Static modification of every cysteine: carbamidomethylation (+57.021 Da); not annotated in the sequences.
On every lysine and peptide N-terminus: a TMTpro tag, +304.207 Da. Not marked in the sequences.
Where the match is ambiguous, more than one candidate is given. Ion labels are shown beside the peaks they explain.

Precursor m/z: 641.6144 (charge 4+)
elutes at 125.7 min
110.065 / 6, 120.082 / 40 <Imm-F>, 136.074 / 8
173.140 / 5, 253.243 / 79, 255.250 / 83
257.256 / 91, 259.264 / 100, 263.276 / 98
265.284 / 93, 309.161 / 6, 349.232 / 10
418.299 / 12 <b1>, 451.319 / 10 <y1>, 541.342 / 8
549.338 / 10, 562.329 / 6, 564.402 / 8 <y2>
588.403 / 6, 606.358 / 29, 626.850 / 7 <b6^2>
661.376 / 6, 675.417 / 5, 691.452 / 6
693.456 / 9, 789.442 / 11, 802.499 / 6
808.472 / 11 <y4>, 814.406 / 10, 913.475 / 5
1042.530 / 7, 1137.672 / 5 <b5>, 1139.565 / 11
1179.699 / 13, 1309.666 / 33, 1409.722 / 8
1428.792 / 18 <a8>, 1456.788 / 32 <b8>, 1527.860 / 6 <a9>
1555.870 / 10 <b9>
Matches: {"IDGDKDGFVTVDELK": "99%"}
Modified residues: only the fixed ones | Elemental formula: C96[13C]21H190N20[15N]6O36 | Calculated mass: 2562.4363 Da | Share of listed intensity explained: 17% | Residues whose order the peaks leave open: D2-K5, G7-F8, T10-V11, D12-E13

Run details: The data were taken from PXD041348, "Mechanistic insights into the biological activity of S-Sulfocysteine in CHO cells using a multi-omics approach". Sample source (organism): Cricetulus griseus. Conditions of this sample: run type: fraction series; strain: CHO-K1 GS; material: cells; extract: tryptic peptides, high pH reversed-phase fraction; fraction: fraction 2. Protein digestion was performed with trypsin. Spectra were acquired on timsTOF Pro.